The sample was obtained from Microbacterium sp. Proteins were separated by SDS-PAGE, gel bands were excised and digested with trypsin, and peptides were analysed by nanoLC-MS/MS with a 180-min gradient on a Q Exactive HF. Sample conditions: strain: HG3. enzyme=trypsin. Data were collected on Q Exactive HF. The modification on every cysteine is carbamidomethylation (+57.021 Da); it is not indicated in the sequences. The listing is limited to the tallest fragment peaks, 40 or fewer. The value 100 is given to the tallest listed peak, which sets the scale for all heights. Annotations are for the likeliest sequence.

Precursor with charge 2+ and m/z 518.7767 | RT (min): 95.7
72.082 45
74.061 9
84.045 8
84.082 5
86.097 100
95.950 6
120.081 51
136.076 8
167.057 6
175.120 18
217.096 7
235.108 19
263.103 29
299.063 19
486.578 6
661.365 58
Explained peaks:
86.097: Imm-L/I
661.365: y5
120.081: Imm-F
263.103: b2
235.108: a2
175.120: y1
84.045: Imm-E-H2O
Candidate: FDLPEFLR (probable, 90%)
Mods: none; Molecular formula: C50H73N11O13; Monoisotopic mass: 1035.5389 Da; Matched intensity: 72%; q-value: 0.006; Measured neutral mass: 1035.539 Da